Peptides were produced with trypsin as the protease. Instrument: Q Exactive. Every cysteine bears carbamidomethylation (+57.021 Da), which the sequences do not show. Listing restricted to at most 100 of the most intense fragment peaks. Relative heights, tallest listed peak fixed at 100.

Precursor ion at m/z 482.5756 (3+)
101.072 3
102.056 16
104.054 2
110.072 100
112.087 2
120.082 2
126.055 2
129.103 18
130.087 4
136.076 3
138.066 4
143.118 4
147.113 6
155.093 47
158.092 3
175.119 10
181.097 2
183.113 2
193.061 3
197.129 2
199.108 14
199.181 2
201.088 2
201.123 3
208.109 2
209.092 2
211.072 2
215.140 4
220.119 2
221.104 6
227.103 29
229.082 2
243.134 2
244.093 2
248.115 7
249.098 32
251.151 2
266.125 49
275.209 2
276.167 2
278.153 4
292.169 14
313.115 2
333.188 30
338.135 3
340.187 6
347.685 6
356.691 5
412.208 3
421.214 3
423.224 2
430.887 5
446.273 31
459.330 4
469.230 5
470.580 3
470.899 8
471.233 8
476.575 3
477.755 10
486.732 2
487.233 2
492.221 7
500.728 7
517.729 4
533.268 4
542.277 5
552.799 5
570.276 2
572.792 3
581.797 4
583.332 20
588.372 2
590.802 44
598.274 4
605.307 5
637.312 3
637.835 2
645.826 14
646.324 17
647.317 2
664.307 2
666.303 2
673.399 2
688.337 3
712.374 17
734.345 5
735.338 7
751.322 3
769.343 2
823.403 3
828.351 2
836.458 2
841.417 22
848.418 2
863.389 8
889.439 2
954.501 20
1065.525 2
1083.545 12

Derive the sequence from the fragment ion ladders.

The 3+ precursor ion, m/z 482.5756, has neutral mass 1444.705 Da.

Beginning at water plus a proton (19.018), read the y ions from the C-terminus:
y1 175.119: +156.101 = R
y2 276.167: +101.048 = T
y3 333.188: +57.021 = G
y4 446.273: +113.085 = L/I
y5 583.332: +137.059 = H
y6 712.374: +129.042 = E
y7 841.417: +129.043 = E
y8 954.501: +113.084 = L/I
y9 1083.545: +129.044 = E
MH+ exceeds the last y ion by 362.17, corresponding to a stretch of undetermined residues

The b series goes from the N-terminus, and its starting value is a proton (1.007):
b2 266.125: +265.118 = possibly H + Q
b4 492.221: +226.096 = possibly E + P
b5 605.307: +113.086 = L/I
b6 734.345: +129.038 = E
b7 863.389: +129.044 = E

From b 266.125, y 1083.545 and the neutral mass: 97.05 = P

These steps get as far as [gap 265.118]PELEEHLGTR, leaving the gaps open. Any L could be I.

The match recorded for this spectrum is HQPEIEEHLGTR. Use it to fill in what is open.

- HQ: calculated 265.117, observed 265.118
Whole peptide: calculated 1444.706 Da, measured 1444.705.

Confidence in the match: very high, 99%
Annotation: Q immonium = 101.072, E immonium = 102.056, H immonium = 110.072, R-NH3 immonium = 112.087, y1-NH3 = 158.092, y1 = 175.119, int PE-CO = 199.108, int PE-H2O = 209.092, int EI-CO = 215.140, int PE = 227.103, int EI = 243.134, b2-H2O = 248.115, b2-NH3 = 249.098, int HL = 251.151, b2 = 266.125, y2 = 276.167, y5^2 = 292.169, y3 = 333.188, int PEI = 340.187, y6-H2O^2 = 347.685, y6^2 = 356.691, y7-H2O^2 = 412.208, y7^2 = 421.214, y4 = 446.273, int PEIE = 469.230, precursor-H2O^3 = 476.575, y8^2 = 477.755, b4 = 492.221, b8^2 = 500.728, y9-H2O^2 = 533.268, y9^2 = 542.277, y10-H2O^2 = 581.797, y5 = 583.332, y10^2 = 590.802, int PEIEE = 598.274, b5 = 605.307, y11-H2O^2 = 645.826, y11-NH3^2 = 646.324, y6 = 712.374, b6 = 734.345, int PEIEEH = 735.338, y7-H2O = 823.403, y7 = 841.417, b7 = 863.389, y8 = 954.501, y9-H2O = 1065.525, y9 = 1083.545